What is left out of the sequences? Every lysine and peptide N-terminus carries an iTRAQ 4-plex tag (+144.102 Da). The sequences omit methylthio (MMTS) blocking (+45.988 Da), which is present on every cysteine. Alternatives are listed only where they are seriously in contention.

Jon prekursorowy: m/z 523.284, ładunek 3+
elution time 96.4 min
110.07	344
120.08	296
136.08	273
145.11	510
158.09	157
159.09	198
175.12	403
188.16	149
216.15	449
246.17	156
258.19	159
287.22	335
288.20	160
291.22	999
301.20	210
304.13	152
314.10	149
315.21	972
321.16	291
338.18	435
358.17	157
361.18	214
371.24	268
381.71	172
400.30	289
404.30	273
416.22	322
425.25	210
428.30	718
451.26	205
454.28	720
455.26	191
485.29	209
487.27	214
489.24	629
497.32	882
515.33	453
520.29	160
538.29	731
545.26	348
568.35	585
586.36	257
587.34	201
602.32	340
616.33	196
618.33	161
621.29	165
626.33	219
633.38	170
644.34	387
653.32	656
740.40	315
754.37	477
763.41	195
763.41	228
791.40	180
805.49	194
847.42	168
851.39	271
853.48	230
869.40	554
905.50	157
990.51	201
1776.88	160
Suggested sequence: AVISAIDTDSIYR
P(correct): 99%
PTMs: only the fixed ones; Share of listed intensity explained: 48%; Backbone bonds with an ion: 11 of 12; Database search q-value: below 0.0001; Protein: CTP synthase (pyrG, B5EPM5); Organism: Acidithiobacillus ferrooxidans; Measured neutral mass: 1566.830 Da; Order taken from the database: S10-I11
Ion assignments:
y1 +R 175.12
y2 +Y 338.18
y4 +SI 538.29
y5 +D 653.32
y6 +T 754.37
y7 +D 869.40
b1 +A 216.15
b2 +V 315.21
b3 +I 428.30
b4 +S 515.33
b5 +A 586.36
y1-NH3 158.09
y2-NH3 321.16
y4-H2O 520.29
y7-H2O 851.39
y11-H2O^2 618.33
b4-H2O 497.32
b5-H2O 568.35
a2 287.22
a3 400.30
immonium Y 136.08
tag ion 145.11

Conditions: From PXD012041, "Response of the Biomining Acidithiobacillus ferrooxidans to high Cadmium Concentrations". Sample from Acidithiobacillus ferrooxidans ATCC 53993. Sample conditions: strain: ATCC 53993; material: cells; itraq mix: control (114), adapted to 100 mM CdSO4 (115), 60 min shock in 75 mM CdSO4 (116). Protease used: trypsin. What were the spectra measured on? TripleTOF 5600.